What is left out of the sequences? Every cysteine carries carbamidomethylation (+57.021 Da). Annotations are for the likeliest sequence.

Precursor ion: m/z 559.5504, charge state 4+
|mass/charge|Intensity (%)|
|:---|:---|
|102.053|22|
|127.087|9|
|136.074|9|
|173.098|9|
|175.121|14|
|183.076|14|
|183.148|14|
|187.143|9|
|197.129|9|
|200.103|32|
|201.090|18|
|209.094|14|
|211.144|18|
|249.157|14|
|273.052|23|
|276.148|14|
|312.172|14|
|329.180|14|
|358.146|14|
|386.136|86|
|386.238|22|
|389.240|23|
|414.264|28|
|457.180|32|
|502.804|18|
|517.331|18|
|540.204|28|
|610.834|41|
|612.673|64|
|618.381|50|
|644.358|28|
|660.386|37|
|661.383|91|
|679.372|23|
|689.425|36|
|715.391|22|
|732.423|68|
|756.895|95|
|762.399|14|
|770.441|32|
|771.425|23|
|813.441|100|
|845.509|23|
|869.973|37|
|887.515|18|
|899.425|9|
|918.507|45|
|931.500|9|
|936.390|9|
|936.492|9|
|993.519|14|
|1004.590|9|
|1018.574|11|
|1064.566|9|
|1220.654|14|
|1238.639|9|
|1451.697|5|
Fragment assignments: {"imm Y": 136.074, "y1+": 175.121, "b2-NH3+": 183.076, "b2+": 200.103, "y8++": 502.804, "y10++": 610.834, "y15+++": 612.673, "y17+++": 679.372, "y12++": 756.895, "y13++": 813.441, "y14++": 869.973, "y15++": 918.507, "y8+": 1004.590, "y10+": 1220.654}
Sequences that fit:
#1 AQAEPLLYETDKGEVFLRR: 0.90
Modified residues: none | Elemental formula: C100H159N27O31 | Error: +1.3 ppm | Explained intensity: 34% | Backbone bonds with an ion: 8 of 18 | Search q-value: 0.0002 | Order taken from the database: A1-Q2, A3-E4, Y8-E9, T10-D11, K12-R18

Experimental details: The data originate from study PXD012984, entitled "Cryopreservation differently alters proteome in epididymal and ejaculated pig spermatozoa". The sample comes from Sus scrofa domesticus. Proteins were proteolysed with trypsin. Spectra were acquired on TripleTOF 5600.